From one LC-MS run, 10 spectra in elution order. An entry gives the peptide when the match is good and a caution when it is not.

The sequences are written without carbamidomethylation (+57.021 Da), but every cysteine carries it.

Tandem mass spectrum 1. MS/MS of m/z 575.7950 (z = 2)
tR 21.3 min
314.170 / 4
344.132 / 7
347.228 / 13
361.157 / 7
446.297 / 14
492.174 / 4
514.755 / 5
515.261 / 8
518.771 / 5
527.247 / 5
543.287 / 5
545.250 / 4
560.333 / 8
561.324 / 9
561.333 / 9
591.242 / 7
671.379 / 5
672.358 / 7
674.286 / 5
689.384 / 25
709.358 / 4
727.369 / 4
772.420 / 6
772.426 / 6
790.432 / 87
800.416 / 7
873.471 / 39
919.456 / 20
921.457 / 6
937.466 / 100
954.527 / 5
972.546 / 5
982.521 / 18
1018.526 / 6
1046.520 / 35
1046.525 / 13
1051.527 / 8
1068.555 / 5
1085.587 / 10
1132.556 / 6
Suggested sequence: NVM[+15.9949]TQN[+0.9840]VTVK (0.70); alternatively NVM[+15.9949]TQ[+0.9840]NVTVK (0.30)
The fragments leave the site open.
What each peak is (first sequence): 344.132 b(3)-NH3, 347.228 y(3), 361.157 b(3), 446.297 y(4), 492.174 internal M[+15.9949]TQN[+0.9840], 518.771 y(9)^2+, 561.324 y(5), 671.379 y(6)-H2O, 672.358 y(6)-NH3, 689.384 y(6), 772.420 y(7)-H2O, 790.432 y(7), 873.471 y(8)-CH4SO, 919.456 y(8)-H2O, 937.466 y(8), 1018.526 y(9)-H2O

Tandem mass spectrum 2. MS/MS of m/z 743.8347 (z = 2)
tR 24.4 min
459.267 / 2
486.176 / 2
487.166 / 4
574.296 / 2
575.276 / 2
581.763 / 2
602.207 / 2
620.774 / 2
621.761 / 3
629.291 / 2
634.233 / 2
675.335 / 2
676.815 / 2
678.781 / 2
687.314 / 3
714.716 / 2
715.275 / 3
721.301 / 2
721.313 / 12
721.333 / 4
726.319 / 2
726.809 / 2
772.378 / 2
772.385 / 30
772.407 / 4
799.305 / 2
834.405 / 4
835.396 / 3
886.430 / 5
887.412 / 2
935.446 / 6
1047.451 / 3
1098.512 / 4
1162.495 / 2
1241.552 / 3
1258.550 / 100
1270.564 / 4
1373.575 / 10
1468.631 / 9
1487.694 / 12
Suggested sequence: IDPNCN[+0.9840]PTN[+0.9840]GINR (0.80); alternatively IDPN[+0.9840]CNPTN[+0.9840]GINR (0.15)
The fragments leave the site open.
What each peak is (first sequence): 459.267 y(4), 574.296 y(5), 620.774 y(11)-H2O^2+, 675.335 y(6), 678.781 y(12)-NH3^2+, 715.275 b(6), 772.385 y(7), 887.412 y(8), 1047.451 y(9), 1258.550 y(11), 1373.575 y(12)

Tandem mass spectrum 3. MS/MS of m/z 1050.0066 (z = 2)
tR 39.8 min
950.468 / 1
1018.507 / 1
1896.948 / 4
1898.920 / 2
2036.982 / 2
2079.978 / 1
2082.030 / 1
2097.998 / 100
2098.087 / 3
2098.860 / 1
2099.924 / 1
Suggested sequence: SN[+0.9840]PELM[+15.9949]QKYELLEMQTK (0.20); alternatively SN[+0.9840]PELMQKYELLEM[+15.9949]QTK (0.20); alternatively SNPELMQKYELLEM[+15.9949]QTK isolated at M+1 (0.05)
What each peak is (first sequence): 1896.948 y(15)

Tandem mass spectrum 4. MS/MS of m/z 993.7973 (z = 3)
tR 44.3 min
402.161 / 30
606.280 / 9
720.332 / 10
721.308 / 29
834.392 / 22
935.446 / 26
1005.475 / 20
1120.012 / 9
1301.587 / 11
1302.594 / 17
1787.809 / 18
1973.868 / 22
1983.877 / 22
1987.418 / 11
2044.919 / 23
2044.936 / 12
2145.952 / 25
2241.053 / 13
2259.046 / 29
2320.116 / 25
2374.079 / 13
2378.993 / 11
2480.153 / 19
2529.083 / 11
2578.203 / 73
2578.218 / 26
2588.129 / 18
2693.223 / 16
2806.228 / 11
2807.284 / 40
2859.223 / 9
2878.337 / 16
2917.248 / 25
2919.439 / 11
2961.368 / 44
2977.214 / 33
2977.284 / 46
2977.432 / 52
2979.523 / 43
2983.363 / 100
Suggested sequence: TANDPCPSGFRVPTSAEWATLN[+0.9840]TN[+0.9840]NTR (0.40); alternatively TANDPCPSGFRVPTSAEWATLN[+0.9840]TNN[+0.9840]TR (0.40)
The fragments leave the site open.
What each peak is (first sequence): 402.161 b(4), 606.280 y(5), 721.308 y(6), 834.392 y(7), 935.446 y(8), 1302.594 b(12), 1787.809 b(17), 1973.868 b(18), 2044.919 b(19), 2145.952 b(20), 2241.053 b(21)-H2O, 2259.046 b(21), 2374.079 b(22), 2578.203 y(23), 2693.223 y(24), 2807.284 y(25), 2878.337 y(26)

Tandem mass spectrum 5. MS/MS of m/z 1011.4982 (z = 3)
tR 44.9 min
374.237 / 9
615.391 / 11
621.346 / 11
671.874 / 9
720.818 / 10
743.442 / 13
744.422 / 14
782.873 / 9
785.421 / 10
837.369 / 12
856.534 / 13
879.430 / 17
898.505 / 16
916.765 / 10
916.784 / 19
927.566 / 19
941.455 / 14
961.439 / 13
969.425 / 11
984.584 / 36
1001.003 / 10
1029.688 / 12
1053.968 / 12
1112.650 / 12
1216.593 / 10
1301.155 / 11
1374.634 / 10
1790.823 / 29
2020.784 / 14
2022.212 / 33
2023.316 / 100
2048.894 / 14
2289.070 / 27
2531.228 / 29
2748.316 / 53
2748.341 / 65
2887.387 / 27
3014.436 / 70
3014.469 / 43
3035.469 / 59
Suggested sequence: NGIFATNEWKNDN[+0.9840]GQTEQGALQQLNIK (0.35); alternatively N[+0.9840]GIFATNEWKNDNGQTEQGALQQLNIK (0.15); alternatively NGIFATNEWKNDNGQTEQGALQQLNIK isolated at M+1 (0.15); alternatively NGIFATNEWKNDNGQ[+0.9840]TEQGALQQLNIK (0.10)
What each peak is (first sequence): 374.237 y(3), 615.391 y(5), 621.346 y(11)^2+, 671.874 y(12)^2+, 743.442 y(6), 837.369 b(15)-NH3^2+, 856.534 y(7), 879.430 y(16)^2+, 916.784 y(24)^3+, 927.566 y(8), 984.584 y(9), 1112.650 y(10), 1301.155 y(23)^2+, 2048.894 b(18), 2748.316 y(24)

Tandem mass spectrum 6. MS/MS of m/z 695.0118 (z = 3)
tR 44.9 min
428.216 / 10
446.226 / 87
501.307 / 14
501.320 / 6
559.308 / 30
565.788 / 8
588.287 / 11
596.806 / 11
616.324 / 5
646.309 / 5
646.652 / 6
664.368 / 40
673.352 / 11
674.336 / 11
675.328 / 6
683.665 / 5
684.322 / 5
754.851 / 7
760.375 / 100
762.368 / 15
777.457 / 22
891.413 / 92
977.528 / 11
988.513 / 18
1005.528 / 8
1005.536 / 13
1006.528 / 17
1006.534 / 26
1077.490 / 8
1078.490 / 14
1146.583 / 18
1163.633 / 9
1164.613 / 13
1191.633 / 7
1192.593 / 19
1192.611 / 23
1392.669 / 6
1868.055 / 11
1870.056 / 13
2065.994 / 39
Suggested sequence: KATSIYLNN[+0.9840]WMSNIPDSK (0.35); alternatively KATSIYLN[+0.9840]NWMSNIPDSK (0.30)
The fragments leave the site open.
What each peak is (first sequence): 428.216 y(4)-H2O, 446.226 y(4), 501.307 b(5), 559.308 y(5), 588.287 b(10)-NH3^2+, 596.806 b(10)^2+, 664.368 b(6), 673.352 y(6), 760.375 y(7), 777.457 b(7), 891.413 y(8), 988.513 b(9)-H2O, 1006.528 b(9), 1077.490 y(9), 1164.613 a(10), 1192.593 b(10), 1392.669 b(12)-H2O

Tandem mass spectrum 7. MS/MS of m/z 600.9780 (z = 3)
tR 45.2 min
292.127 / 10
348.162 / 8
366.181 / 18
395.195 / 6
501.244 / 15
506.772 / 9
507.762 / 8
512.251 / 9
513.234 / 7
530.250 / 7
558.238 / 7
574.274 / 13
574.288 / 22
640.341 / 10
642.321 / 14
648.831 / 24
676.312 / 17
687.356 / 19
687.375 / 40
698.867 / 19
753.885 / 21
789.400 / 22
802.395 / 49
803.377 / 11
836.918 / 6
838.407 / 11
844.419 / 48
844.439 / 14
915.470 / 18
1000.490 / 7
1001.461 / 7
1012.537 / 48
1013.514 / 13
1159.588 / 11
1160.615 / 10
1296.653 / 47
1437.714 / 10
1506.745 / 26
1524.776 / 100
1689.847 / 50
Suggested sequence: IYQ[+0.9840]VHFPIDISNQ[+0.9840]PK (0.50); alternatively IYQ[+0.9840]VHFPIDISN[+0.9840]QPK (0.40)
The fragments leave the site open.
What each peak is (first sequence): 395.195 b(6)^2+, 506.772 y(9)^2+, 574.288 y(5), 642.321 b(5), 648.831 y(11)^2+, 687.375 y(6), 753.885 y(13)-H2O^2+, 789.400 b(6), 802.395 y(7), 844.419 y(14)^2+, 915.470 y(8), 1012.537 y(9), 1159.588 y(10), 1296.653 y(11), 1506.745 y(13)-H2O, 1524.776 y(13)

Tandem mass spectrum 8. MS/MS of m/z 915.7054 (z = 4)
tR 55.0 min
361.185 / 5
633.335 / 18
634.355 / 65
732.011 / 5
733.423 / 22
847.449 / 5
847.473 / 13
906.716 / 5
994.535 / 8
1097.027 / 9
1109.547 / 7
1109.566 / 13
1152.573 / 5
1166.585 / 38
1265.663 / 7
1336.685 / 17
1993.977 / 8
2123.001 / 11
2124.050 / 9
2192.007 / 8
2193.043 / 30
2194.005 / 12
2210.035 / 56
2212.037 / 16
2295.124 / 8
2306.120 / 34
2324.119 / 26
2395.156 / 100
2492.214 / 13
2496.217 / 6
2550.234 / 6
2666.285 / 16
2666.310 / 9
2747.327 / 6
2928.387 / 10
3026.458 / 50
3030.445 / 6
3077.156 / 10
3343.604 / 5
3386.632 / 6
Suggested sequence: VTVN[+0.9840]GVSQEVSHSHASNFLESIAVGDFNVPAGYVK (0.35); alternatively VTVNGVSQ[+0.9840]EVSHSHASNFLESIAVGDFNVPAGYVK (0.10); alternatively VTVNGVSQEVSHSHASN[+0.9840]FLESIAVGDFNVPAGYVK (0.05)
The fragments leave the site open.
What each peak is (first sequence): 361.185 internal FNV, 633.335 y(12)^2+, 634.355 y(6), 733.423 y(7), 847.473 y(8), 994.535 y(9), 1097.027 b(21)-H2O^2+, 1109.566 y(10), 1166.585 y(11), 1265.663 y(12), 1336.685 y(13), 2193.043 b(21)-H2O, 2194.005 b(21)-NH3, 2306.120 b(22)-H2O, 2324.119 b(22), 2395.156 b(23), 2666.285 b(26), 3026.458 b(29), 3343.604 y(32)-NH3

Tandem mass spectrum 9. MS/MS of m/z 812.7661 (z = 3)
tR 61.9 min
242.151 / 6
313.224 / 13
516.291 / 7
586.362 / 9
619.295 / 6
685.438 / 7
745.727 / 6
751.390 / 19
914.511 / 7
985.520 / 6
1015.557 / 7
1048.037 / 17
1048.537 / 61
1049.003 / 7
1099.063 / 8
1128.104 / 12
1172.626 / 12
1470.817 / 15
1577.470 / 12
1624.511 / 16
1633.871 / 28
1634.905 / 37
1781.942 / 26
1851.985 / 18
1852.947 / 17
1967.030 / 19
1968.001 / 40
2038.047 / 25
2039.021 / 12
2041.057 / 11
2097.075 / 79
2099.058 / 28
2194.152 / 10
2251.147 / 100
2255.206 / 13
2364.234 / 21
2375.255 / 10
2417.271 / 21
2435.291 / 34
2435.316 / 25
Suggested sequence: ALGVGADAFYSLVDN[+0.9840]EKVIIQGR (0.70); alternatively ALGVGADAFYSLVDNEKVIIQGR isolated at M+1 (0.10)
What each peak is (first sequence): 242.151 b(3), 586.362 y(5), 685.438 y(6), 751.390 y(21)^3+, 1048.537 y(19)^2+, 1172.626 y(10), 1634.905 y(14), 1781.942 y(15), 1852.947 y(16), 1968.001 y(17), 2039.021 y(18)

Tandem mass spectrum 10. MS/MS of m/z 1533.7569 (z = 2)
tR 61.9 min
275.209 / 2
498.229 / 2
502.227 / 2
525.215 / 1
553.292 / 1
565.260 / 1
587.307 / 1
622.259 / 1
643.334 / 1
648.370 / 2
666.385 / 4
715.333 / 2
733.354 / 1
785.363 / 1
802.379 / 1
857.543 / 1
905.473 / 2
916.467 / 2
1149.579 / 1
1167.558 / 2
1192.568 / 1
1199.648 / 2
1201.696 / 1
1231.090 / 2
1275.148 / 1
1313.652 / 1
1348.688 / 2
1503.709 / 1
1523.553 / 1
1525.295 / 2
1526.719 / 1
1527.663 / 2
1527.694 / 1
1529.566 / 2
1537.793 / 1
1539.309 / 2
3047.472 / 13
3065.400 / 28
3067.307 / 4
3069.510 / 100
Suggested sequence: EAGNFTISLEGTEGLFSNGQ[+0.9840]AIYLYDKK (0.30); alternatively EAGNFTISLEGTEGLFSNGQAIYLYDKK isolated at M+1 (0.20); alternatively EAGNFTISLEGTEGLFSN[+0.9840]GQAIYLYDKK (0.10)
What each peak is (first sequence): 275.209 y(2), 553.292 y(4), 648.370 y(5)-H2O, 666.385 y(5), 715.333 b(7)-H2O, 733.354 b(7), 802.379 b(8)-H2O, 1167.558 y(21)^2+, 1199.648 y(10), 1313.652 y(11)

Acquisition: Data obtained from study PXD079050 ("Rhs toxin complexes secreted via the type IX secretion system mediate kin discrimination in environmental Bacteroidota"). In terms of species, the sample is from Chryseobacterium nematophagum. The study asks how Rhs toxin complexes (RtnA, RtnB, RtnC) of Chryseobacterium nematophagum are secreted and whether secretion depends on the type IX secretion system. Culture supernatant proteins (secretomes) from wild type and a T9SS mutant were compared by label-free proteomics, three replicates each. Overnight culture supernatants were filtered and proteins precipitated with TCA, then digested with trypsin by FASP. Peptides were run by nanoLC on a C18 Aurora column coupled to a timsTOF HT in DDA-PASEF mode. Experimental condition: material: culture supernatant (secreted proteins); genotype: wild type; time: overnight culture; extract: TCA precipitation. Cleavage enzyme: trypsin. Spectra from timsTOF HT.